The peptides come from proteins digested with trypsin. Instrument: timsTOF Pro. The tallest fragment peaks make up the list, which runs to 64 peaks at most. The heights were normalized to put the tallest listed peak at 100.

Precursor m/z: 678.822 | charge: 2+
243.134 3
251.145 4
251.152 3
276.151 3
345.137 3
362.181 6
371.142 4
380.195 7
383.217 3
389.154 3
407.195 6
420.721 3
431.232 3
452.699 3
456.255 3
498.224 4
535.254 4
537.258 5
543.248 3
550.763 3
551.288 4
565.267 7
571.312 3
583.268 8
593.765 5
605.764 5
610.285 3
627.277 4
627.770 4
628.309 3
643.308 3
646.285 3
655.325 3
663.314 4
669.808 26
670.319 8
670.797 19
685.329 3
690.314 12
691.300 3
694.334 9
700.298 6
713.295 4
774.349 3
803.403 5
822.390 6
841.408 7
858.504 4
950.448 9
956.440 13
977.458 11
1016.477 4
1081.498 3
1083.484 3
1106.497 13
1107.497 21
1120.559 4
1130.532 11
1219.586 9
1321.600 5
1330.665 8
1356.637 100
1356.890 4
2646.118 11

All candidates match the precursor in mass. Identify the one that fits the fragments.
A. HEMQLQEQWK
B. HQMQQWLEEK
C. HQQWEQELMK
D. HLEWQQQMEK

Option D: HLEWQQQMEK. The b and y ion matches total 3 for A, 5 for B, 3 for C and 15 for D.

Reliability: almost certain
Ion assignments: [(276.151, "y2"), (407.195, "y3"), (535.254, "y4"), (663.314, "y5"), (977.458, "y7"), (1106.497, "y8"), (1219.586, "y9"), (610.285, "y9++"), (251.152, "b2"), (380.195, "b3"), (694.334, "b5"), (822.390, "b6"), (950.448, "b7"), (1081.498, "b8"), (605.764, "b9++"), (646.285, "y5-NH3"), (774.349, "y6-NH3"), (362.181, "b3-H2O"), (669.808, "precursor-H2O++"), (670.319, "precursor-NH3++"), (1356.637, "precursor")]
Probable second peptide in the scan: NNGGPDLFC(cam)HAR, charge 2, m/z 679.31; its peaks: y3 383.217, y4 543.248, y5 690.314, y6 803.403